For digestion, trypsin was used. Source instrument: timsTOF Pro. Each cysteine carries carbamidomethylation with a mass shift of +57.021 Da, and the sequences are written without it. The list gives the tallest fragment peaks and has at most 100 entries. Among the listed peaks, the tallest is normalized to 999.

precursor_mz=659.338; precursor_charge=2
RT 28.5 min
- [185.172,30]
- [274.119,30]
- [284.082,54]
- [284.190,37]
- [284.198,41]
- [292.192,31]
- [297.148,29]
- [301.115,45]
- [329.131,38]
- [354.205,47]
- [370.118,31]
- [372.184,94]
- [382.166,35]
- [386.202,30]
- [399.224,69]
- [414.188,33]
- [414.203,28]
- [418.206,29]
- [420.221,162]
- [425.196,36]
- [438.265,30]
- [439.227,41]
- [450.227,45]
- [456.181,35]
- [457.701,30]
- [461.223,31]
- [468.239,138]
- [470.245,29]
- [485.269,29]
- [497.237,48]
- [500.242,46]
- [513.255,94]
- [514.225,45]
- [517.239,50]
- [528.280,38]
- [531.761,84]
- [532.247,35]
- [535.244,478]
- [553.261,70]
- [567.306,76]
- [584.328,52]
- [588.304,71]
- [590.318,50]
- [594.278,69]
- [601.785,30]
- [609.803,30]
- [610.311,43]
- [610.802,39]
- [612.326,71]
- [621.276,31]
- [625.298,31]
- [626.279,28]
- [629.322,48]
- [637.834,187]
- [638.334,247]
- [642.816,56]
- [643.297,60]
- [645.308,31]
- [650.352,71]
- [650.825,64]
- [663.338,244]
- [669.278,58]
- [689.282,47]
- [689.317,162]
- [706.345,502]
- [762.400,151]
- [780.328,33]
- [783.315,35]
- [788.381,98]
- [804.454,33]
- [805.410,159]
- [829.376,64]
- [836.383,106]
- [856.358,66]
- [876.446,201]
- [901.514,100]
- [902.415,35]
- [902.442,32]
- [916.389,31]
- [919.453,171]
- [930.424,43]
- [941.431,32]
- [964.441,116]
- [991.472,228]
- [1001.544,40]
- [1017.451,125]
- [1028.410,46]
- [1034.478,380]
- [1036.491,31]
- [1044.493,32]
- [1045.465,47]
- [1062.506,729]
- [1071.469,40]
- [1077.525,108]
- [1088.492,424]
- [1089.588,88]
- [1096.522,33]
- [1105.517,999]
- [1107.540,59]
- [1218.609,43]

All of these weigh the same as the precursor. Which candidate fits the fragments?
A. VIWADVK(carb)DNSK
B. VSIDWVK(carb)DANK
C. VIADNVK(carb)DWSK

Best fit: C

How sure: 90%
Identified fragments: 420.22 [y3]; 535.24 [y4]; 706.35 [y5]; 805.41 [y6]; 919.45 [y7]; 1034.48 [y8]; 1105.52 [y9]; 553.26 [y9++]; 1218.61 [y10]; 609.80 [y10++]; 284.20 [b3]; 399.22 [b4]; 513.26 [b5]; 612.33 [b6]; 517.24 [y4-H2O]; 689.32 [y5-NH3]; 788.38 [y6-NH3]; 1017.45 [y8-NH3]; 1088.49 [y9-NH3]; 485.27 [a5]; 650.83 [prec-NH3++]; 386.20 [int. VK(carb)D]; 500.24 [int. DNVK(carb)]